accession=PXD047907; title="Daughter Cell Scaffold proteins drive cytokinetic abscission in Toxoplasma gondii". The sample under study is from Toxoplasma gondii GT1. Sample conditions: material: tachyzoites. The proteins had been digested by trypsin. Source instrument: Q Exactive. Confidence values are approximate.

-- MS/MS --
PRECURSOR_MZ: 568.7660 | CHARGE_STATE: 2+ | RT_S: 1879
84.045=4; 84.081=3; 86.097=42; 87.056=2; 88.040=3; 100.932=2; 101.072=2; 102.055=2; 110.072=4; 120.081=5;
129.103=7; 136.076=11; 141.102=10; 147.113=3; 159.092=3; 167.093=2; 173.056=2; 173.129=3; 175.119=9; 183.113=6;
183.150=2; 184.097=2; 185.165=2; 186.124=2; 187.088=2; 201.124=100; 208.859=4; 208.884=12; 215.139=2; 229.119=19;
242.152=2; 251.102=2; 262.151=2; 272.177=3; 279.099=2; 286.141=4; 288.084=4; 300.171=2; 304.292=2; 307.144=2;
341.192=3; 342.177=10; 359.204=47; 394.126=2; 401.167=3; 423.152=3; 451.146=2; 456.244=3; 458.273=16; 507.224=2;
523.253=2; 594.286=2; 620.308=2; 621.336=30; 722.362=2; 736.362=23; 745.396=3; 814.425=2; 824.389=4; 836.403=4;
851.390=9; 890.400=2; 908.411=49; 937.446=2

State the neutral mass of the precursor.
1135.517 Da, from (m/z − 1.00728) × 2.

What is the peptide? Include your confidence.
DLGDDYVPSR
Confidence in the match: confident

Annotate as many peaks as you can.
175.119 y1+; 262.151 y2+; 359.204 y3+; 458.273 y4+; 621.336 y5+; 736.362 y6+; 851.390 y7+; 908.411 y8+; 229.119 b2+; 286.141 b3+; 401.167 b4+; 341.192 y3-H2O+; 342.177 y3-NH3+; 890.400 y8-H2O+; 88.040 a1+; 201.124 a2+; 173.056 internal GD; 251.102 internal DY-CO; 279.099 internal DY; 288.084 internal GDD; 394.126 internal DDY; 451.146 internal GDDY; 86.097 immonium L/I; 136.076 immonium Y